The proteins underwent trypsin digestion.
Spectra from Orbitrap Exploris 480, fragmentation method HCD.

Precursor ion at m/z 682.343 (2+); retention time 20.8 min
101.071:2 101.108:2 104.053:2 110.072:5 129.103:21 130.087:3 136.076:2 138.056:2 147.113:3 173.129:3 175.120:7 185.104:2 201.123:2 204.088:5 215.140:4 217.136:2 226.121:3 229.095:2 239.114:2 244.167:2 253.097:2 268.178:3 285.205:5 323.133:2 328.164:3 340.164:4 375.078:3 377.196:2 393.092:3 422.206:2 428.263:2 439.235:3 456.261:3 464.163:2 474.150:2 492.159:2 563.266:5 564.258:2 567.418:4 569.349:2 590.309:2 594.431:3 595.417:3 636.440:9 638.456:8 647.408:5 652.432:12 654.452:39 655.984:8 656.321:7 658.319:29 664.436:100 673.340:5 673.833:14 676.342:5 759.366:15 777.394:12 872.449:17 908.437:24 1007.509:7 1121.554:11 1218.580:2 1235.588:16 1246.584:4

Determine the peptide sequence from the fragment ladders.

Precursor m/z 682.343 at 2+ works out to 1362.671 Da neutral mass.

y ladder (C-terminus first), start = water + proton (19.018):
y1 175.120: +156.102 = R
y3 377.196: +202.076 = tentatively A + M, or C + V, or D + S, or T + T, order unknown
y 563.266: +186.070 = tentatively W, or A + D, or E + G, order unknown
y 676.342: +113.076 = L/I
y 777.394: +101.052 = T
y 908.437: +131.043 = M
y 1007.509: +99.072 = V
y 1121.554: +114.045 = N
y 1235.588: +114.034 = N
Mass difference, last y ion to MH+: 128.09 = K

Partial sequence: KNNVMTL[gap 186.070][gap 202.076]R. Leu and Ile weigh the same, so both are written L.

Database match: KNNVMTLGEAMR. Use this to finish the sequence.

186.070: GE, 186.064 by calculation
202.076: AM, 202.078 by calculation
Total: 1362.675 Da calculated, 1362.671 Da from the precursor.

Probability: 90%
Fragment assignments: y1 at 175.120, y3 at 377.196, y5 at 563.266, y6 at 676.342, y7 at 777.394, y8 at 908.437, y9 at 1007.509, y10 at 1121.554, y11 at 1235.588, b4 at 456.261, y11-17 at 1218.580, b2-17 at 226.121, b3-17 at 340.164, b4-17 at 439.235, a1 at 101.108, a4 at 428.263, prec-18(2+) at 673.340, prec-17(2+) at 673.833, int(NNV) at 328.164, Imm-M at 104.053